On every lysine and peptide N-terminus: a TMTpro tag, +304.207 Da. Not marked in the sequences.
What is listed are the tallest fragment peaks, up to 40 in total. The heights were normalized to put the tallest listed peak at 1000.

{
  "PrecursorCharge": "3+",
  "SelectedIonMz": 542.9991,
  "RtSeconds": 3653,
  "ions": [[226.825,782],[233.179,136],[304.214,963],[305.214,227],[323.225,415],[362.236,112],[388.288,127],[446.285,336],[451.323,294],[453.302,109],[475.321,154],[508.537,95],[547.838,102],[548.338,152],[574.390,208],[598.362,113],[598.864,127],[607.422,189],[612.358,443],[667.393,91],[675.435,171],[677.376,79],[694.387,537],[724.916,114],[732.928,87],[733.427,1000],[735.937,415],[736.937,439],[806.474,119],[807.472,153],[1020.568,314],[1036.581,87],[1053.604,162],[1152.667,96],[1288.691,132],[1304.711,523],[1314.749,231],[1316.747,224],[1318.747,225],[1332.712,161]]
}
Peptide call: GLVTMVN[Deamidated]KR [99%]
Modified residues: deamidation on N7
Formula: C59[13C]14H129N15[15N]4O19S
Monoisotopic mass: 1625.9784 Da
Mass error: -1.8 ppm
Share of listed intensity explained: 27%
Cleavages seen: 6 of 8
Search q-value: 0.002
Protein match: Small ribosomal subunit protein uS15 (rpsO, Q6MMS3)
Protein's organism: Bdellovibrio bacteriovorus
Residues whose order the peaks leave open: V6-N7, K8-R9
Interpreted peaks: 304.214 (y_2++) | 305.214 (whole tag) | 362.236 (b_1) | 475.321 (b_2) | 574.390 (b_3) | 607.422 (y_2) | 675.435 (b_4) | 806.474 (b_5) | 1020.568 (b_7) | 1036.581 (y_6-NH3) | 1053.604 (y_6) | 1152.667 (y_7)

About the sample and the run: The protein sample was treated with trypsin for digestion. Note that the instrument was Orbitrap Fusion Lumos.